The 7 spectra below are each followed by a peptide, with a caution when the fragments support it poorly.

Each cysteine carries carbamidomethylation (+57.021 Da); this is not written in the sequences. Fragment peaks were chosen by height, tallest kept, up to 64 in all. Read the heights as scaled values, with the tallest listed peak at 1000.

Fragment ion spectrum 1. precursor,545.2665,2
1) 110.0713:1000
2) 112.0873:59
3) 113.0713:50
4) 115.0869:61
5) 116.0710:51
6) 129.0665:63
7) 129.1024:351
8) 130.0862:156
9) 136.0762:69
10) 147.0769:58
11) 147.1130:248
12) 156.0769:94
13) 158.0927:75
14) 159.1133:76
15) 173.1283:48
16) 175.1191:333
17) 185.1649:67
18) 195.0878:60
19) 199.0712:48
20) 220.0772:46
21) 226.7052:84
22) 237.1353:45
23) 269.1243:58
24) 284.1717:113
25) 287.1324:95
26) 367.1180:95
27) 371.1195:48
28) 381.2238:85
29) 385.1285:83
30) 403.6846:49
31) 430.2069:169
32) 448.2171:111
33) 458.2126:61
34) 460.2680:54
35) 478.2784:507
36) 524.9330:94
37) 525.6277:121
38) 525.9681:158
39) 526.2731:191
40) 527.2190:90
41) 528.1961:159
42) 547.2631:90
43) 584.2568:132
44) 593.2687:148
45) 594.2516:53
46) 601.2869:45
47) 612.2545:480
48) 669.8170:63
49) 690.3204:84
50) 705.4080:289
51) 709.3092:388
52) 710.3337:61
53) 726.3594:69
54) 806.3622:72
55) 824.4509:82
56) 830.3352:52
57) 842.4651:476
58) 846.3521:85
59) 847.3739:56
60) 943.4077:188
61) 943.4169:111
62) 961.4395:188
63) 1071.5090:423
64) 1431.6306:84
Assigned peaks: y(1) (147.1130), y(2) (284.1717), y(3) (381.2238), y(4) (478.2784), y(7) (705.4080), y(8) (842.4651), b(3) (385.1285), b(6) (612.2545), b(7) (709.3092), b(8) (806.3622), b(8)^2+ (403.6846), b(9) (943.4169), y(1)-H2O (129.1024), y(1)-NH3 (130.0862), y(4)-H2O (460.2680), b(3)-H2O (367.1180), b(6)-H2O (594.2516), a(2) (220.0772), internal HG (195.0878), imm H (110.0713)
Proposed sequence: CSHGGIPPHK (0.99)

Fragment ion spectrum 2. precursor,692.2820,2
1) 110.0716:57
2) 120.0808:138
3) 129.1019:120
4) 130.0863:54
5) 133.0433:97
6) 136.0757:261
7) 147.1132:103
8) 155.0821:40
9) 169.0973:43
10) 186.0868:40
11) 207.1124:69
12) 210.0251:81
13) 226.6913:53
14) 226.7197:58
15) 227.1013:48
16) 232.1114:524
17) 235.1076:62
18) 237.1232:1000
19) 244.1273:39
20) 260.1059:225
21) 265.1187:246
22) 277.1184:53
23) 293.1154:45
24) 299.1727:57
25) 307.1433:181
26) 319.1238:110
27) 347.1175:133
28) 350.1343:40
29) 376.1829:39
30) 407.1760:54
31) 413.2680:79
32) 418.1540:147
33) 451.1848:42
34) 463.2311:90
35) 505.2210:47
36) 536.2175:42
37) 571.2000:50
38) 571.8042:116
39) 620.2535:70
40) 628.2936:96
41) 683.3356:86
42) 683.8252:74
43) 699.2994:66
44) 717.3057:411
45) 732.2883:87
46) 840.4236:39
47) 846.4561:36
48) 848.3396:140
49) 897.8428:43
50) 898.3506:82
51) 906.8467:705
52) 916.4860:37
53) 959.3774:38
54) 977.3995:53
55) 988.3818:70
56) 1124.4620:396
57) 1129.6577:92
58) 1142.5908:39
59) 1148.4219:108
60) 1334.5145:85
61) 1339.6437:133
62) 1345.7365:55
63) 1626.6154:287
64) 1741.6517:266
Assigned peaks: y(1) (147.1132), y(3) (376.1829), y(4) (505.2210), y(5) (620.2535), y(6) (717.3057), y(7) (848.3396), y(8) (977.3995), y(9) (1124.4620), b(2) (260.1059), b(3) (407.1760), b(4) (536.2175), y(1)-H2O (129.1019), y(1)-NH3 (130.0863), y(2)-H2O (244.1273), y(6)-H2O (699.2994), y(8)-H2O (959.3774), a(1) (133.0433), a(2) (232.1114), internal PN(+0.98)END (571.2000), imm F (120.0808)
Proposed sequence: CVFEMPN(+0.98)ENDK (0.99)

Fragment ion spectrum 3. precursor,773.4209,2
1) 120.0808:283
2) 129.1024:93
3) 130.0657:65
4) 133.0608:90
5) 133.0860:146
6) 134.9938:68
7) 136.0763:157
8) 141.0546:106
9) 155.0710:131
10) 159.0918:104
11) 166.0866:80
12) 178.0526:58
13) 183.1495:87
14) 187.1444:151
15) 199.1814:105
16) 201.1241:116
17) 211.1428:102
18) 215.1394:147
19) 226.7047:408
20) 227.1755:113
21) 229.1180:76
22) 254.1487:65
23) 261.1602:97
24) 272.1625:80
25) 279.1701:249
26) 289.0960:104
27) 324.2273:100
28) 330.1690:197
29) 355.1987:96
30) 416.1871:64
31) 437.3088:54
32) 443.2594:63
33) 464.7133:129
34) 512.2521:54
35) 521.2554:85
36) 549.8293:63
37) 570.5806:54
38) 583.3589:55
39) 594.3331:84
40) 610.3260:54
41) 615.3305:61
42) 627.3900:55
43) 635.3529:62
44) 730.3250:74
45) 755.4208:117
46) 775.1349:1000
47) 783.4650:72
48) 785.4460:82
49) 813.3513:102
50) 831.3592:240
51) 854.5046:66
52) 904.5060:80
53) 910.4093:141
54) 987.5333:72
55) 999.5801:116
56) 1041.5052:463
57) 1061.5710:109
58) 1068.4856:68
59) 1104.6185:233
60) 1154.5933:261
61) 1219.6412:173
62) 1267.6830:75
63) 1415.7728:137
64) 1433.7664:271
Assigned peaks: y(1) (166.0866), y(2) (279.1701), b(3) (289.0960), b(7) (730.3250), b(8) (831.3592), b(10) (1041.5052), b(11) (1154.5933), b(12) (1267.6830), y(2)-H2O (261.1602), b(8)-H2O (813.3513), b(9)-H2O (910.4093), internal PIL (324.2273), imm F (120.0808)
Proposed sequence: CGAIAEQTPILLLF (0.99)

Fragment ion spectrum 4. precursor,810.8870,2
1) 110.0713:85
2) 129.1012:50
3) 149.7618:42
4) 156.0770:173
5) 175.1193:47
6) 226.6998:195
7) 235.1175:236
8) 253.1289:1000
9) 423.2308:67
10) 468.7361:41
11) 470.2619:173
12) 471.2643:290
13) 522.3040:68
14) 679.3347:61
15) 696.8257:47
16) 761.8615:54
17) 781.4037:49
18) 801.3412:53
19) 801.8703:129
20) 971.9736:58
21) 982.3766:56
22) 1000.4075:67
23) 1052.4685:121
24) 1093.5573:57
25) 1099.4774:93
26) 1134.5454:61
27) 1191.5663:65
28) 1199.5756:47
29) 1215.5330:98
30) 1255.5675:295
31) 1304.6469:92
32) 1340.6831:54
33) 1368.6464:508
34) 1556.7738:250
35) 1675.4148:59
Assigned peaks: y(1) (156.0770), y(2) (253.1289), y(4) (423.2308), y(5) (522.3040), y(13)^2+ (696.8257), b(9) (1000.4075), b(10) (1099.4774), b(12) (1255.5675), b(13) (1368.6464), y(2)-H2O (235.1175), b(9)-H2O (982.3766), b(11)-CH4SO (1134.5454), b(12)-CH4SO (1191.5663), b(13)-CH4SO (1304.6469), p-H2O^2+ (801.8703), imm H (110.0713)
Proposed sequence: VEM(+15.99)EDAHTAVVGIPH (0.98)

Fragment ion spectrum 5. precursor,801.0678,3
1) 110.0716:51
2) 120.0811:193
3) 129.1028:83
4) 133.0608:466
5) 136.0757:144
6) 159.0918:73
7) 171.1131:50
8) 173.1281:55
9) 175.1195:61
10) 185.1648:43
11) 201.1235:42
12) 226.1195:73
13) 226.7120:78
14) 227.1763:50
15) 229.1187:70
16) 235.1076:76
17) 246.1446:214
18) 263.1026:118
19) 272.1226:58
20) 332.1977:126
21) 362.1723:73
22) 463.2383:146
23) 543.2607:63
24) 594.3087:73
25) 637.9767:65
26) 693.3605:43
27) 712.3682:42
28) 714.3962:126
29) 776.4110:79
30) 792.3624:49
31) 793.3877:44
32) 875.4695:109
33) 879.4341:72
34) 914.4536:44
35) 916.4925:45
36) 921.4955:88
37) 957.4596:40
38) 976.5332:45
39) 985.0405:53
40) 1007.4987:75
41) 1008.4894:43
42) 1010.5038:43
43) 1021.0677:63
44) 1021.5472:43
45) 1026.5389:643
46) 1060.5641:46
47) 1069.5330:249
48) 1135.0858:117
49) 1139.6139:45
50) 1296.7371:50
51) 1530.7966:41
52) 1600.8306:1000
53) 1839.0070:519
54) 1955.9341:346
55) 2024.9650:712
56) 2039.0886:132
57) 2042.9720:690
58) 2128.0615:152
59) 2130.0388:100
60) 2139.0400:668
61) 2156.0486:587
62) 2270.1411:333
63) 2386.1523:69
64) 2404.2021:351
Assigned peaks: y(1) (133.0608), y(2) (246.1446), b(8) (776.4110), b(9) (875.4695), b(15) (1530.7966), b(17)^2+ (914.4536), b(18) (1955.9341), b(19) (2042.9720), b(20) (2156.0486), b(21)^2+ (1135.0858), y(2)-NH3 (229.1187), y(20)-NH3 (2270.1411), b(14)-NH3^2+ (693.3605), b(19)-H2O (2024.9650), b(20)-NH3 (2139.0400), b(20)-H2O^2+ (1069.5330), a(20) (2128.0615), internal SI-CO (173.1281), internal SI (201.1235), internal PQ (226.1195), internal IL (227.1763), imm H (110.0716)
Proposed sequence: GGPQSVIHVLADEVQHCQSILN (0.55); another sequence or form (0.45)

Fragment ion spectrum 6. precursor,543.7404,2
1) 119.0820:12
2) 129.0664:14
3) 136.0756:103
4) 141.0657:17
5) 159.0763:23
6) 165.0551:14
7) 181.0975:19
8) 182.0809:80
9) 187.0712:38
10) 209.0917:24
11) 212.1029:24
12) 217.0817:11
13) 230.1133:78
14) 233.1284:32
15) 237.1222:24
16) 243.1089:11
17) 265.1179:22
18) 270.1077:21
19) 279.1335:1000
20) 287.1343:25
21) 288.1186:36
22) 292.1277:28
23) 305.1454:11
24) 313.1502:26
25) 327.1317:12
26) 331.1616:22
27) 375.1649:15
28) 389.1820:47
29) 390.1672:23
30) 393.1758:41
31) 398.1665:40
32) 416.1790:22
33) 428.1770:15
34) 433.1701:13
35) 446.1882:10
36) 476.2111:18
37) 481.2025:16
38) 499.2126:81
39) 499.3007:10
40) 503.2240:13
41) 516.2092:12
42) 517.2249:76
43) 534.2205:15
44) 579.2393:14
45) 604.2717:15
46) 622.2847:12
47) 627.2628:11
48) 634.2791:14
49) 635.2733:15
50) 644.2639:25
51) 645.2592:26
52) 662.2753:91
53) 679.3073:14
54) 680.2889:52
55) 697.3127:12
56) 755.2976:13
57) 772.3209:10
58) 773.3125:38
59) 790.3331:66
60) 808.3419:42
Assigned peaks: y(1) (182.0809), y(2) (279.1335), b(2) (187.0712), b(3) (288.1186), b(4) (416.1790), b(5) (517.2249), b(6) (680.2889), b(7) (808.3419), y(3)-H2O (389.1820), y(3)-NH3 (390.1672), b(3)-H2O (270.1077), b(4)-H2O (398.1665), b(5)-H2O (499.2126), b(6)-H2O (662.2753), b(7)-H2O (790.3331), a(2) (159.0763), internal TQ-H2O (212.1029), internal DT (217.0817), internal TQ (230.1133), internal TY-CO (237.1222), internal TY (265.1179), internal YQ (292.1277), internal TQT-H2O (313.1502), internal TQT (331.1616), internal QTY-H2O (375.1649), internal QTY (393.1758), internal DTQT (446.1882), imm Y (136.0756)
Proposed sequence: ADTQTYQPY (0.99)

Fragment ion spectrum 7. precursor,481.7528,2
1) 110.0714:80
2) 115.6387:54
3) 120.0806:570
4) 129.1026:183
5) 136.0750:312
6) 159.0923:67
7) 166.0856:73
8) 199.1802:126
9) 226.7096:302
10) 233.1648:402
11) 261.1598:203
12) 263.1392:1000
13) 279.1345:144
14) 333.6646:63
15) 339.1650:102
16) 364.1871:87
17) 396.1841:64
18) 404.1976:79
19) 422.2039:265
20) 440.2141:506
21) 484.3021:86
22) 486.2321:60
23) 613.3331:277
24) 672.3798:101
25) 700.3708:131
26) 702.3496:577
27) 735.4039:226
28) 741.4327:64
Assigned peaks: y(1) (166.0856), y(2) (263.1392), y(3) (364.1871), y(7) (702.3496), b(2) (261.1598), b(7) (700.3708), a(2) (233.1648), internal PPGS (339.1650), internal PPGST (440.2141), imm F (120.0806)
Proposed sequence: LFPPGSTPF (0.98)

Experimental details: The sample was obtained from Homo sapiens. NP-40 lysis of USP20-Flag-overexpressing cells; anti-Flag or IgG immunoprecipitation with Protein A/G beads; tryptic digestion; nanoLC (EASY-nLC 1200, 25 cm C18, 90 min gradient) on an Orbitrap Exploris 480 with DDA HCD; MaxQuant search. The sample was digested using trypsin. What were the spectra measured on? Orbitrap Exploris 480. Fragment m/z values are singly charged equivalents where a charge could be assigned, and as recorded otherwise.